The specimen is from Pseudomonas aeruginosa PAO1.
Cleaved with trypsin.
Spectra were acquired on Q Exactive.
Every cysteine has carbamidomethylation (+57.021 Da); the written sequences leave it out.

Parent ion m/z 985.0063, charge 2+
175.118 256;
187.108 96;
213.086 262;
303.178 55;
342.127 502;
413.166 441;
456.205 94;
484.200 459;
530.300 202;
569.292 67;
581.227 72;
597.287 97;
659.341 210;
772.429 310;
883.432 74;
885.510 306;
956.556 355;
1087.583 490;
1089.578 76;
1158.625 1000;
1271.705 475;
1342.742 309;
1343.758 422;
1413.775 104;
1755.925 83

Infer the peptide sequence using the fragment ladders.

From precursor m/z 985.0063 and charge 2+, the neutral mass comes to 1967.998 Da.

Take water plus a proton (19.018) as the start and read the y series from the C-terminus:
y1 175.118: +156.100 = R
y2 303.178: +128.060 = Q
y4 530.300: +227.122 = a gap that could be A + R, or L/I + N, or Q + V
y5 659.341: +129.041 = E
y6 772.429: +113.088 = L/I
y7 885.510: +113.081 = L/I
y8 956.556: +71.046 = A
y9 1087.583: +131.027 = M
y10 1158.625: +71.042 = A
y11 1271.705: +113.080 = L/I
y12 1342.742: +71.037 = A
y13 1413.775: +71.033 = A
Step from the last y ion to MH+: 555.23 = an unassigned stretch

Together the steps give <555.23>AALAMALLE<227.122>QR, with each open stretch written as its mass. L is written for L/I.

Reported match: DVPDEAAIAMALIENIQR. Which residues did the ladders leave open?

555.23: DVPDE, 555.218 by calculation
227.122: NI, 227.127 by calculation
Peptide mass: 1967.999 Da (calculated).

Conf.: high, 99%
Ions assigned: y1+ +R = 175.12, y2+ +Q = 303.18, y4+ +NI = 530.30, y5+ +E = 659.34, y6+ +I = 772.43, y7+ +L = 885.51, y8+ +A = 956.56, y9+ +M = 1087.58, y10+ +A = 1158.63, y11+ +I = 1271.71, y12+ +A = 1342.74, y13+ +A = 1413.78, a2+ = 187.11, int(PD) = 213.09, int(PDE) = 342.13, int(PDEA) = 413.17, int(PDEAA) = 484.20, int(PDEAAI) = 597.29